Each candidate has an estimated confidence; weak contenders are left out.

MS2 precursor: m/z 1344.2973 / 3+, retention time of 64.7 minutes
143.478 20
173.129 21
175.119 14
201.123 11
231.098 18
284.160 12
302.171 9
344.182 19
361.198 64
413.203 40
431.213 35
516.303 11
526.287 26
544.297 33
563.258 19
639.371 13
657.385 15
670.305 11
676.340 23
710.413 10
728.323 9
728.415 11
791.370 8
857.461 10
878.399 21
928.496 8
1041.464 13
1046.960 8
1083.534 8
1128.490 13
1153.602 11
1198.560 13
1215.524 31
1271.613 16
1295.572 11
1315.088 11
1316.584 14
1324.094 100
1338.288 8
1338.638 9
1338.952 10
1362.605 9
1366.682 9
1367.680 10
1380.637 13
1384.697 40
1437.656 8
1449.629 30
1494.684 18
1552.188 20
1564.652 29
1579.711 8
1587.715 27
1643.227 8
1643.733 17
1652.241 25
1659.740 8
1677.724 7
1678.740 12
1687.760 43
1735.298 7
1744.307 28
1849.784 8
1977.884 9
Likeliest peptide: SITEIIAEADNNIPSEQIDKD[+57.0215]IDSFSSYSDISDWR 0.75 or SITEIIAEADNNIPSEQIDK[+57.0215]DIDSFSSYSDISDWR 0.10
The fragments leave the site open.
Protein: Condensin complex subunit 1 (dpy-28, Q9U2M1) | Residues: 47-81 | Organism: Caenorhabditis elegans
Ions assigned, assuming the first: y1 = 175.119 | y2 = 361.198 | y4 = 563.258 | y5 = 676.340 | y6 = 791.370 | y7 = 878.399 | y8 = 1041.464 | y9 = 1128.490 | y10 = 1215.524 | y11 = 1362.605 | y12 = 1449.629 | y13 = 1564.652 | y14 = 1677.724 | y15 = 1849.784 | y16 = 1977.884 | y17(2+) = 1046.960 | y22(2+) = 1324.094 | y23(2+) = 1380.637 | y24(2+) = 1437.656 | y25(2+) = 1494.684 | y26(2+) = 1552.188 | y27(2+) = 1587.715 | y28(2+) = 1652.241 | y29(2+) = 1687.760 | y30(2+) = 1744.307 | b2 = 201.123 | b3 = 302.171 | b4 = 431.213 | b5 = 544.297 | b6 = 657.385 | b7 = 728.415 | b8 = 857.461 | b9 = 928.496 | b12 = 1271.613 | b13 = 1384.697 | y14-H2O = 1659.740 | y22-H2O(2+) = 1315.088 | y28-H2O(2+) = 1643.227 | y28-NH3(2+) = 1643.733 | y29-H2O(2+) = 1678.740 | y30-H2O(2+) = 1735.298 | b3-H2O = 284.160 | b4-H2O = 413.203 | b5-H2O = 526.287 | b6-H2O = 639.371 | b7-H2O = 710.413 | b13-H2O = 1366.682 | b13-NH3 = 1367.680 | a2 = 173.129 | a5 = 516.303 | parent-H2O(3+) = 1338.288 | internal TE = 231.098 | internal ITE = 344.182 | internal PSEQID = 670.305

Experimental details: The specimen is from Caenorhabditis elegans. The peptides result from digestion with trypsin. Recorded on Orbitrap Ascend.